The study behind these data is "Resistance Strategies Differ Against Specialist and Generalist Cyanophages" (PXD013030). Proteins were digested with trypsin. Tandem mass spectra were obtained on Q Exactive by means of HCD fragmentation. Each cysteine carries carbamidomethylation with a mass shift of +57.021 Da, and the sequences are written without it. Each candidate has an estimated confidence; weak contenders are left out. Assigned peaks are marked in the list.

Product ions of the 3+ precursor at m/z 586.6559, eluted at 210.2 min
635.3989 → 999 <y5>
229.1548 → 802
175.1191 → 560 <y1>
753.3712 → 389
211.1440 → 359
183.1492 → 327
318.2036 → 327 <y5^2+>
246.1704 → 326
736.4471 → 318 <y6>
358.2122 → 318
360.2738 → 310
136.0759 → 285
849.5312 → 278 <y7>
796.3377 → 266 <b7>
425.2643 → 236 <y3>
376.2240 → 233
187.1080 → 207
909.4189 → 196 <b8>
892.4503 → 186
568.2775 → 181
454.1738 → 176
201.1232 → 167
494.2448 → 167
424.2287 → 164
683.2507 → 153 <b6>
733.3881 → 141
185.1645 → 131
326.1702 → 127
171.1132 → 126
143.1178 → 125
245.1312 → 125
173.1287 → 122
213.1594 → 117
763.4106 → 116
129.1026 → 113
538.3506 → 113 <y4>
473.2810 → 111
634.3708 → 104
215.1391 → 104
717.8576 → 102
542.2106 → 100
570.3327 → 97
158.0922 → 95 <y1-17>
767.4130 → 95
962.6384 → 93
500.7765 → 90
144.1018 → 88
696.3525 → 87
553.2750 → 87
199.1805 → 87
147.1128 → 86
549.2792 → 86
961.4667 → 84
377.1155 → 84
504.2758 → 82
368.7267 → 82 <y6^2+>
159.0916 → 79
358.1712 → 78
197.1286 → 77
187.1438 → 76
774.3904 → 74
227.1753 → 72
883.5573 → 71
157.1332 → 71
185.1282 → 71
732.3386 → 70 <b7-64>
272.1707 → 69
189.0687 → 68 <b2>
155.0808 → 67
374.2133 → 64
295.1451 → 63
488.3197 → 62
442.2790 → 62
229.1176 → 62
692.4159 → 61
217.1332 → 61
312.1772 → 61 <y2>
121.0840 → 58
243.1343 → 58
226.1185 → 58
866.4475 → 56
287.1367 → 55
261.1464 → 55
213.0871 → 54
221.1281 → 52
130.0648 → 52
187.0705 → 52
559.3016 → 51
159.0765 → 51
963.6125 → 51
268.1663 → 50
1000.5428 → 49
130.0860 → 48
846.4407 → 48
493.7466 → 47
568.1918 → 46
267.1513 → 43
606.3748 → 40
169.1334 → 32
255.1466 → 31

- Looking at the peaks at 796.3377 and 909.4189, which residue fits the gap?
  Gap 113.0812: leucine or isoleucine (L/I), residue mass 113.0841.

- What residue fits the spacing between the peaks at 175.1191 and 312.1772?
  The residue mass of histidine (H) is 137.0589, which matches the gap of 137.0581.

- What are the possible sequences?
  MGFAM[Oxidation]ELILTPIIHR, probability 0.90; alternatively M[Oxidation]GFAMELILTPIIHR, probability 0.10
Positional isomers that this scan does not fully resolve.

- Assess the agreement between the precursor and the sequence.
  Theoretical m/z 586.6529; mass error +5.1 ppm.

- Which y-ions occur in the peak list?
  y1, y2, y3, y4, y5, y6 and y7.

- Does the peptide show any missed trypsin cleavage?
  No, none.

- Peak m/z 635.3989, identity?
  That peak, m/z 635.3989, is y5: the last 5 residues (PIIHR), charge 1+.